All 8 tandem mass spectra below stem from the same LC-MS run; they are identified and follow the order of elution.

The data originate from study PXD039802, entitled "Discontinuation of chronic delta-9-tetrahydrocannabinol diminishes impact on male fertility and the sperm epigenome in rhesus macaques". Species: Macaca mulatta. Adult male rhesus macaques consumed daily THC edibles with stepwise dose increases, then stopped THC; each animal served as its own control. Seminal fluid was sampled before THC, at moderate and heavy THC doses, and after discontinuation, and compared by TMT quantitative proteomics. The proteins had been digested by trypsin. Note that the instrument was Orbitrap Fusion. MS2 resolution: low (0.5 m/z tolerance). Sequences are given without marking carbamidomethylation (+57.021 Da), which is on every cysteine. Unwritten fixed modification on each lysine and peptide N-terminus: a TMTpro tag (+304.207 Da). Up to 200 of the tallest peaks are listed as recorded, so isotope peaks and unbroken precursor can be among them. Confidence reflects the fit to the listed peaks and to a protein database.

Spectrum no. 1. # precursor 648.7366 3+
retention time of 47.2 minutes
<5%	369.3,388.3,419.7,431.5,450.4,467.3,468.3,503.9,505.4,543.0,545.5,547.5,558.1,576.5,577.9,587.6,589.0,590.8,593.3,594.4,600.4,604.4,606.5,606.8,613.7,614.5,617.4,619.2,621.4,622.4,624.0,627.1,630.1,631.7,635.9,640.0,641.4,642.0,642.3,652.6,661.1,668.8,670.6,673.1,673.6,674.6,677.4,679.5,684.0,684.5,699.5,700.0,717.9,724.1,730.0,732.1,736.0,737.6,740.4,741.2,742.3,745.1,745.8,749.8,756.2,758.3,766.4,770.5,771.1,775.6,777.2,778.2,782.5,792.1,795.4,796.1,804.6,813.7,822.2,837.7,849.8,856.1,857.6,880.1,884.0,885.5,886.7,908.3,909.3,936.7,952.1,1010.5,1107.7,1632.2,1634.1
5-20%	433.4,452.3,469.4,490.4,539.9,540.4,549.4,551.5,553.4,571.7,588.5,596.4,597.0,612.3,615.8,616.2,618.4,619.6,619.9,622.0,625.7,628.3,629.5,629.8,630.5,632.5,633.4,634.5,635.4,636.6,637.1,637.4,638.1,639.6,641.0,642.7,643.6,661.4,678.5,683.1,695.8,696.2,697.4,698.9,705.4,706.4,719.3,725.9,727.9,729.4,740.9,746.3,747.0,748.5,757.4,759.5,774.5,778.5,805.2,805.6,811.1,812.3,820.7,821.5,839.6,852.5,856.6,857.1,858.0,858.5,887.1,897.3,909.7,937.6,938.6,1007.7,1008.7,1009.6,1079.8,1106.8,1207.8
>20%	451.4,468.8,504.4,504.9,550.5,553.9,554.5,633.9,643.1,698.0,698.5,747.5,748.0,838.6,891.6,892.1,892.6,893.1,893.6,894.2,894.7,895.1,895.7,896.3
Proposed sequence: KQAAVCQVK
Posterior probability: 99%
Peak identities: 553.9 b5++, 747.5 b8++, 698.0 b7++, 838.6 y4, 451.4 y1, 504.4 b4++, 633.9 b6++, 550.5 y2, 643.1 p-H2O+++, 468.8 b3++, 678.5 y3, 937.6 y5, 839.6 y4 M+1, 452.3 y1 M+1, 1008.7 y6, 661.4 y3-NH3, 433.4 b2++ or y1-H2O, 551.5 y2 M+1, 938.6 y5 M+1, 1106.8 b5, 1007.7 b4, 1079.8 y7, 1009.6 y6 M+1, 1207.8 y8, 1107.7 b5 M+1, 936.7 b3, 679.5 y3 M+1, 737.6 b1

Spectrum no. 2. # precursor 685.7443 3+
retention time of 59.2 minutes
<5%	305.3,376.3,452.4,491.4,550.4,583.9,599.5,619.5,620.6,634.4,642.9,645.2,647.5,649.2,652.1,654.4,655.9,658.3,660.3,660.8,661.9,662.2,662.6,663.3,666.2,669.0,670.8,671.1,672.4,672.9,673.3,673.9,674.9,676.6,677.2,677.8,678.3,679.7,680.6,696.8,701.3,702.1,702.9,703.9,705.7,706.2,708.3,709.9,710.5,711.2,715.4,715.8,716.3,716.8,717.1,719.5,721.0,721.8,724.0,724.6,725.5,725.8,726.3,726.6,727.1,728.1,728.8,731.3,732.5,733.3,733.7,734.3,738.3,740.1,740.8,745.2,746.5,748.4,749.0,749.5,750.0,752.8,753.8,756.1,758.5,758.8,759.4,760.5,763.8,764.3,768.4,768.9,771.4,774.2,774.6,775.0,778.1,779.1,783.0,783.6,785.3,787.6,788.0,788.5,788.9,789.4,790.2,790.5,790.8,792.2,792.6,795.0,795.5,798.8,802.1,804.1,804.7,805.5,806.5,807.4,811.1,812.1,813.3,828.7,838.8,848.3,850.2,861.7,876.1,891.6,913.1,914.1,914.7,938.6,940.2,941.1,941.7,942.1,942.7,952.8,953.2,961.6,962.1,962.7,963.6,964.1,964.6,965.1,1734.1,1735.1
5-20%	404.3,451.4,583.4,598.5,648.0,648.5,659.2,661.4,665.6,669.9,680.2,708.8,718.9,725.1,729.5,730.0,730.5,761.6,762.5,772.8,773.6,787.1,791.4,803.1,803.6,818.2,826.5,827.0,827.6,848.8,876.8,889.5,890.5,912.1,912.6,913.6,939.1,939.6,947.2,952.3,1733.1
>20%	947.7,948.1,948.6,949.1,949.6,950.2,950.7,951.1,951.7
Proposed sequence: VSQNKEYFK
Posterior probability: 90%
Peak identities: 648.0 b6++, 761.6 y3, 826.5 y8++, 451.4 y1, 598.5 y2, 729.5 b7++, 803.1 b8++, 890.5 y4, 404.3 b1, 762.5 y3 M+1, 619.5 b3, 452.4 y1 M+1, 891.6 y4 M+1, 599.5 y2 M+1, 491.4 b2, 620.6 b3 M+1

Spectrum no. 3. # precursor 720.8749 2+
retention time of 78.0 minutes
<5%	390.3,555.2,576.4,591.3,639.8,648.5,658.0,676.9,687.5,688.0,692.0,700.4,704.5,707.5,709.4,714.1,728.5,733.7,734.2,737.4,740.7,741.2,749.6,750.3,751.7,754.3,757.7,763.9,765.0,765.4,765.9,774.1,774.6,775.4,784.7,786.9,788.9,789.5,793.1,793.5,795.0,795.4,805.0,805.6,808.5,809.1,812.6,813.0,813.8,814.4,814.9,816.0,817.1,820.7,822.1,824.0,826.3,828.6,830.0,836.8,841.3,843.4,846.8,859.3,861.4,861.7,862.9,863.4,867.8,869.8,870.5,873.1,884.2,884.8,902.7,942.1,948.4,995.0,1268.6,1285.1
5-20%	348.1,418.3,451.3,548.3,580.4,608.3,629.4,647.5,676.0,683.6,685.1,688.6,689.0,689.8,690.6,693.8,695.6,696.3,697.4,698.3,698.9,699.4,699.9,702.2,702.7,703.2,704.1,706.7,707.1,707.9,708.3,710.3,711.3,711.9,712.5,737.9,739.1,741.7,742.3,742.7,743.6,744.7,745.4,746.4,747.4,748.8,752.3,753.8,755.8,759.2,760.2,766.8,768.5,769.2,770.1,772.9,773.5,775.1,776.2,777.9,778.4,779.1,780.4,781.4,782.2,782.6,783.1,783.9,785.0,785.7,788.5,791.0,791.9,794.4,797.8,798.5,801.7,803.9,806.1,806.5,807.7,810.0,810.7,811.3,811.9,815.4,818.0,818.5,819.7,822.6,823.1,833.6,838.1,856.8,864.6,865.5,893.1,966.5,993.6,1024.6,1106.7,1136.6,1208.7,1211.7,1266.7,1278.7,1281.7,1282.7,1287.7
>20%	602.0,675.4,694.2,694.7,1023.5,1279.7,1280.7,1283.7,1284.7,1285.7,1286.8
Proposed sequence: LGTAWCLCR
Posterior probability: 90%
Peak identities: 1023.5 y8, 711.9 p-H2O++, 418.3 b1, 833.6 b5, 1024.6 y8 M+1, 794.4 y5, 647.5 b4, 993.6 b6, 865.5 y6, 1106.7 b7, 1266.7 b8, 966.5 y7, 608.3 y4, 629.4 b4-H2O, 648.5 b4 M+1

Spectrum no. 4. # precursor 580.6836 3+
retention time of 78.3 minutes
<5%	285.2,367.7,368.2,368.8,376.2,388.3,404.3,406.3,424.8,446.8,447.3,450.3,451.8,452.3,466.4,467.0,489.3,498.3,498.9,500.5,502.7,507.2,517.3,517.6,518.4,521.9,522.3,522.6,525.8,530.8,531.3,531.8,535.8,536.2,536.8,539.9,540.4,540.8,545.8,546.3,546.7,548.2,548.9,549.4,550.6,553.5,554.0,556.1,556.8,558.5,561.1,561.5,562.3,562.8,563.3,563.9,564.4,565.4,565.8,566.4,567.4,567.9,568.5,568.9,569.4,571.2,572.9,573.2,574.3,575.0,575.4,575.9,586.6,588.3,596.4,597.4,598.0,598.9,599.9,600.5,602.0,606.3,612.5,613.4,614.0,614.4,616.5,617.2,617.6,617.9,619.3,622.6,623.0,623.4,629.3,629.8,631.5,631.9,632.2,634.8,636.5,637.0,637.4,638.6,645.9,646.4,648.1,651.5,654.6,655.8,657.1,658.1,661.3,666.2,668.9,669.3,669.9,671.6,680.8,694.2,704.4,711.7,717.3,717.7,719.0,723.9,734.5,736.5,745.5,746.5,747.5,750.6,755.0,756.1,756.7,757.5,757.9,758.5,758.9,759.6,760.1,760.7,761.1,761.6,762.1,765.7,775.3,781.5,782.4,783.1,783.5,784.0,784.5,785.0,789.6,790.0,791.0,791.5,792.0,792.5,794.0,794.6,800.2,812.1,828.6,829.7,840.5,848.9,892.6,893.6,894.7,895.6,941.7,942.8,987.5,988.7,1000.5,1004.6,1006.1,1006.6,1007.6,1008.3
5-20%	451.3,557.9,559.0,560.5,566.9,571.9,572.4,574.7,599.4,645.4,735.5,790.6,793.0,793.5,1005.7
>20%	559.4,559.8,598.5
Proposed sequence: VIVEM(+15.99)IHFK
Posterior probability: 99%
Peak identities: 598.5 y2, 571.9 b7++, 451.3 y1, 1005.7 b6, 735.5 y3, 645.4 b8++, 745.5 b4, 892.6 b5, 498.3 y5++, 616.5 b3, 736.5 y3 M+1, 746.5 b4 M+1, 893.6 b5 M+1

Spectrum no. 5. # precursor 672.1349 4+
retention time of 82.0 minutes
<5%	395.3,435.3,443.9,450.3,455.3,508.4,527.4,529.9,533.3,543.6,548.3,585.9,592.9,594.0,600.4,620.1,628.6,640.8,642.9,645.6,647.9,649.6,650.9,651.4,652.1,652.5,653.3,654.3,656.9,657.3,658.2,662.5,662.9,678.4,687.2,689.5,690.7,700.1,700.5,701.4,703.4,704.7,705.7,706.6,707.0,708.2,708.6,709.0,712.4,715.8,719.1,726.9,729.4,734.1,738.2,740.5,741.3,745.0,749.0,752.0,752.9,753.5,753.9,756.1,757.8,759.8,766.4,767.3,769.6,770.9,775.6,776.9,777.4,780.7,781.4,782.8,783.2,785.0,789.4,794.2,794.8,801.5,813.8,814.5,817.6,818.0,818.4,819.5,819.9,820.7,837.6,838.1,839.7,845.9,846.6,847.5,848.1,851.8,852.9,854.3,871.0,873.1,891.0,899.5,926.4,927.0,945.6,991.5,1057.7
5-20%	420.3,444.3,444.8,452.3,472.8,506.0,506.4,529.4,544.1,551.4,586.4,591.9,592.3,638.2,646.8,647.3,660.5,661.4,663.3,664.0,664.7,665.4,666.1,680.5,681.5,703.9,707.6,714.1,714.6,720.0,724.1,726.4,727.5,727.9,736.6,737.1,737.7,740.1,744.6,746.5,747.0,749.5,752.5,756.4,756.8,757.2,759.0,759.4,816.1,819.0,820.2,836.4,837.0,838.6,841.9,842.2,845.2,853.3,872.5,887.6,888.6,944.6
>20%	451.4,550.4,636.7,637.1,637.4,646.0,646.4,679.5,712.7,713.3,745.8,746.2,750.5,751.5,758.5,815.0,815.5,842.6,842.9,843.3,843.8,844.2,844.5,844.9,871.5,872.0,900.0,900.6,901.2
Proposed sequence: DSNKEFWLLGHAEVK
Posterior probability: 99%
Peak identities: 750.5 y4, 550.4 y2, 646.4 b11+++, 451.4 y1, 679.5 y3, 900.0 b10++, 815.0 b8++, 758.5 b7++, 871.5 b9++, 751.5 y4 M+1, 665.4 b6++, 680.5 y3 M+1, 756.4 y14+++, 591.9 b5++, 551.4 y2 M+1, 944.6 y6, 420.3 b1, 452.3 y1 M+1, 945.6 y6 M+1

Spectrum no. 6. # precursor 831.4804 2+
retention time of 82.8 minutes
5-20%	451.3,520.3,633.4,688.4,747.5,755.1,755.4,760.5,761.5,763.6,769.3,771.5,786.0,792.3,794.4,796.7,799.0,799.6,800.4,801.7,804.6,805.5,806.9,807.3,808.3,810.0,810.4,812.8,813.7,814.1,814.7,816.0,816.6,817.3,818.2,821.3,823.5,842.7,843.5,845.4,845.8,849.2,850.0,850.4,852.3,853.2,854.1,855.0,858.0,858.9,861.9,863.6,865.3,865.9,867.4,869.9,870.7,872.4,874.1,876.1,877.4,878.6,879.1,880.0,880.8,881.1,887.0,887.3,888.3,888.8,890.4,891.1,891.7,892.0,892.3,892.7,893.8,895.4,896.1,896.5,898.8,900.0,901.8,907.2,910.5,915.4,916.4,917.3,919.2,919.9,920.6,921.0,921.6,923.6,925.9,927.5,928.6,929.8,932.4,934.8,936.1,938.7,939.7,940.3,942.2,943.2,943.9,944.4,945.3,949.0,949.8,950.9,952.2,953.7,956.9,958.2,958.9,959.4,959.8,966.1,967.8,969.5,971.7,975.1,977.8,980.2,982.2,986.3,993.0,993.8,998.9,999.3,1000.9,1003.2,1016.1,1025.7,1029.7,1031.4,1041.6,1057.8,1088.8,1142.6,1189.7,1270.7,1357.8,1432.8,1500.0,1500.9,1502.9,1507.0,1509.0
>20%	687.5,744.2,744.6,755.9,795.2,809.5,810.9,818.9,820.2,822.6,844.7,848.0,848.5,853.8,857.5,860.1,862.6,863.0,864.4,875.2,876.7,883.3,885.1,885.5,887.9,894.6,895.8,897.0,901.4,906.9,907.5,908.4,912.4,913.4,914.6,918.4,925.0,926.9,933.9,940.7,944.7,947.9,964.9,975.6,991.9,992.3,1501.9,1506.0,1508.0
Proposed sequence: SGALNLDITGQLR
Posterior probability: 90%
Peak identities: 687.5 y6, 975.6 b7, 822.6 p-H2O++, 1270.7 y12, 1088.8 b8, 520.3 b3, 747.5 b5, 1142.6 y10, 633.4 b4, 1189.7 b9, 688.4 y6 M+1

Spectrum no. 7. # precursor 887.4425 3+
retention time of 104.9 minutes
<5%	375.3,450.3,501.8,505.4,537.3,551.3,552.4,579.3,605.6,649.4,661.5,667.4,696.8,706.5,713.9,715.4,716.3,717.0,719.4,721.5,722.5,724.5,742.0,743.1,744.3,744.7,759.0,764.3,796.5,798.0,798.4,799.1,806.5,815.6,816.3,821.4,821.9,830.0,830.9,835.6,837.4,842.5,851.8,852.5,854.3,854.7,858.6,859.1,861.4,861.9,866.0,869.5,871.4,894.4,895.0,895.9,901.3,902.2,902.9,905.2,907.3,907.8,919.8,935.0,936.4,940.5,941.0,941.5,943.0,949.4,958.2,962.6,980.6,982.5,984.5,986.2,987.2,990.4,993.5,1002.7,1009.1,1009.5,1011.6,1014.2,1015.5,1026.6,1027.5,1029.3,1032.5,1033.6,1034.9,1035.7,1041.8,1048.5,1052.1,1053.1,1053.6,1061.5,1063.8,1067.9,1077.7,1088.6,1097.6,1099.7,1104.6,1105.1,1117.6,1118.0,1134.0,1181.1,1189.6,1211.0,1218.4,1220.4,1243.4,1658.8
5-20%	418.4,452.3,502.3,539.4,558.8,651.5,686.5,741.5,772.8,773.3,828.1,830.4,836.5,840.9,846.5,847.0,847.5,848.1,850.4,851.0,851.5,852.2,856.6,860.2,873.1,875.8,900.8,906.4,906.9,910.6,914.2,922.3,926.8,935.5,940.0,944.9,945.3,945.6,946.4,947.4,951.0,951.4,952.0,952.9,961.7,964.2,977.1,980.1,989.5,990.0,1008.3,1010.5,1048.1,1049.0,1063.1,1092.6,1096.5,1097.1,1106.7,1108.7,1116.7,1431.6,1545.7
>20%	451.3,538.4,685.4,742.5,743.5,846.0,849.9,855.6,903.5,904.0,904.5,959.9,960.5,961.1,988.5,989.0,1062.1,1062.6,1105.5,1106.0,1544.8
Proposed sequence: LSCM(+15.99)TNCEDINFLGFSK
Posterior probability: 99%
Peak identities: 742.5 y4, 538.4 y2, 903.5 b12++, 959.9 b13++, 451.3 y1, 988.5 b14++, 685.4 y3, 1062.1 b15++, 855.6 y5, 1106.0 b16++, 1544.8 b10, 539.4 y2 M+1, 1116.7 y7, 686.5 y3 M+1, 1545.7 b10 M+1, 772.8 b10++, 856.6 y5 M+1, 452.3 y1 M+1, 418.4 b1, 1431.6 b9, 1117.6 y7 M+1, 1027.5 b6, 1658.8 b11, 1002.7 y6, 505.4 b2

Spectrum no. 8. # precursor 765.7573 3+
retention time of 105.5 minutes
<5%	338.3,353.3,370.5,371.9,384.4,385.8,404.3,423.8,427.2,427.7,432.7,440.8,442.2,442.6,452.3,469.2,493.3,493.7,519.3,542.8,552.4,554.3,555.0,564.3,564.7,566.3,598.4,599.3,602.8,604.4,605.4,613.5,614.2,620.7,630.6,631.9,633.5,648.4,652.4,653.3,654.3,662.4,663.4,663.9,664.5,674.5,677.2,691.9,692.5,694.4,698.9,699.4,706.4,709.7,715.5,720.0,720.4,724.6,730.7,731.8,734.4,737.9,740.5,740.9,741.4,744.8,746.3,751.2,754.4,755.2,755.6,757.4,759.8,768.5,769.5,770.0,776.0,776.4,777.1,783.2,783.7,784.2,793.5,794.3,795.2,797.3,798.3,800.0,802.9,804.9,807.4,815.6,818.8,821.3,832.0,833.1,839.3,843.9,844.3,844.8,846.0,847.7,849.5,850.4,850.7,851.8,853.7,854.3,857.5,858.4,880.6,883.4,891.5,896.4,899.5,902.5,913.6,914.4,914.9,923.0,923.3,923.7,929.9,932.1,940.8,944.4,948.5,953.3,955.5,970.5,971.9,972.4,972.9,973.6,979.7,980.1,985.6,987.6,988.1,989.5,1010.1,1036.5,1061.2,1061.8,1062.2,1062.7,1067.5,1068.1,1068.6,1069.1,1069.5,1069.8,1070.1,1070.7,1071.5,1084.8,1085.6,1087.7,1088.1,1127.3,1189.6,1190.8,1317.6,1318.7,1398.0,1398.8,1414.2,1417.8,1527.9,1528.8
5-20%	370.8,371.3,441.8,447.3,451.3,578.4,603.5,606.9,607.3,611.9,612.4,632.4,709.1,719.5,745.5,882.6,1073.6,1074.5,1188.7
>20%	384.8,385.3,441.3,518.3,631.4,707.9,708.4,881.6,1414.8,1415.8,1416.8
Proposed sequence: VNIHIPEDTNLFFLYR
Posterior probability: 99%
Peak identities: 1414.8 y11, 631.4 b3, 1415.8 y11 M+1, 384.8 b4++, 441.3 b5++, 707.9 y11++, 881.6 b5, 518.3 b2, 882.6 b5 M+1, 603.5 a3, 611.9 b8++, 1073.6 y8, 745.5 y5, 719.5 b10++, 1074.5 y8 M+1, 1188.7 y9, 451.3 y3, 1527.9 y12, 1189.6 y9 M+1, 746.3 y5 M+1, 1061.2 b15++, 768.5 b4, 662.4 b9++, 598.4 y4, 923.0 b13++, 1528.8 y12 M+1, 519.3 b2 M+1, 452.3 y3 M+1